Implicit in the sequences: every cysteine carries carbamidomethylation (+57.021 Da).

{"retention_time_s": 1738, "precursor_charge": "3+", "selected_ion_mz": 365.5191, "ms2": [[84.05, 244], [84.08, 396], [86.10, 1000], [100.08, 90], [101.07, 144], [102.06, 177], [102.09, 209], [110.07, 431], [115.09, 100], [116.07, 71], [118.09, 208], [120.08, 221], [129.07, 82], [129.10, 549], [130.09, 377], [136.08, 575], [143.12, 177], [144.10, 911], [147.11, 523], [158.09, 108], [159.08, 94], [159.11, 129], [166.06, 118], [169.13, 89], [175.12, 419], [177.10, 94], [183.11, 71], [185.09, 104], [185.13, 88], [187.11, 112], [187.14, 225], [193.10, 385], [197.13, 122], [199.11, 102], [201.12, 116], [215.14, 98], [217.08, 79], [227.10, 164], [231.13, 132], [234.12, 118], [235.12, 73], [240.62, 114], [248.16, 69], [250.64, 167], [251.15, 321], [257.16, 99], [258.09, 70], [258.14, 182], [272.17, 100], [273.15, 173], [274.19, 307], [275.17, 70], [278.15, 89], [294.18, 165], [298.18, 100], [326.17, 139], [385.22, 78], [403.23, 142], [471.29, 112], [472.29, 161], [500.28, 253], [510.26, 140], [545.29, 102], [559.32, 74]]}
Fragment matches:
86.10,imm. L/I
110.07,imm. H
175.12,y1
251.15,b2
274.19,y2
500.28,y4
84.05,imm. E-H2O
102.06,imm. E
250.64,y4²⁺
403.23,y3
326.17,int. PEV
158.09,y1-NH3
257.16,y2-NH3
385.22,y3-H2O
Top candidate: IHPCSPEVR - confident, 99%
Modifications: only the fixed ones; Theoretical neutral mass: 1093.5339 Da; Explained intensity: 30%; Cleavages seen: 5 of 8; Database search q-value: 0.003; Protein: Nuclear cap-binding protein subunit 1 (ncbp-1, O01763); Position in protein: 480-488; Taxon: Caenorhabditis elegans; Measured neutral mass: 1093.535 Da; Residues the ladder does not order: I1-H2, P3-S5

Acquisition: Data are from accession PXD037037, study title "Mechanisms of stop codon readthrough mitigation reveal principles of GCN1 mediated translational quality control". Organisms in this study: Caenorhabditis elegans and Homo sapiens. The protein sample was treated with trypsin for digestion. Spectra were recorded on Q Exactive HF using HCD fragmentation.